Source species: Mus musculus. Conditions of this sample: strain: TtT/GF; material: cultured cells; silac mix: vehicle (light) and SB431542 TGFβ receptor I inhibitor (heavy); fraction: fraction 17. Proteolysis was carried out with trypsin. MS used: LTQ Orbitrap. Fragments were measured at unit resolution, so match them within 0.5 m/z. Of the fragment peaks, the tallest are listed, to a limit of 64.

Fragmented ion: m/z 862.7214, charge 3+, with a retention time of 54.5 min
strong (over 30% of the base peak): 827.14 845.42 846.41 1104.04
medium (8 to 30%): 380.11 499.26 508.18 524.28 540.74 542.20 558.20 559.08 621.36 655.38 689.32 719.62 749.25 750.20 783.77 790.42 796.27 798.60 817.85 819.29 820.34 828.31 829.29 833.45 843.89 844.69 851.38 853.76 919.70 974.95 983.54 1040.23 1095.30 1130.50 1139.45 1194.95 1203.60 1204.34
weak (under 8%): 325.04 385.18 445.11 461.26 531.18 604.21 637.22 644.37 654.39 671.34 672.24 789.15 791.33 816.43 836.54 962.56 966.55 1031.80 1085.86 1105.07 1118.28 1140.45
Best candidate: R[Label:13C(6)]PSPDDDLTDEDNDDMQLQAQR[Label:13C(6)]
Confidence: 99%
Modifications: a heavy SILAC label on R1 and a heavy SILAC label on R22
Molecular formula: C89[13C]12H160N32O45S
Monoisotopic mass: 2585.1339 Da
Cleavages seen: 10 of 21
Protein: E3 ubiquitin-protein ligase NEDD4 (Nedd4, P46935)
Protein's organism: Mus musculus
Stretches of unproven order: R1-D5, L8-D10, E11-D14, Q21-R22
Annotation:
380.11	y3+
508.18	y4+
621.36	y5+
749.25	y6+
559.08	b5+
789.15	b7+
1118.28	b10+
796.27	b14++
853.76	b15++
919.70	b16++
983.54	b17++
1040.23	b18++
1104.04	b19++
1139.45	b20++
604.21	y5-NH3+
542.20	b5-NH3+
844.69	b15-H2O++
1130.50	b20-H2O++
531.18	a5+
1203.60	b21++ or y21-H2O++
750.20	y6+ isotope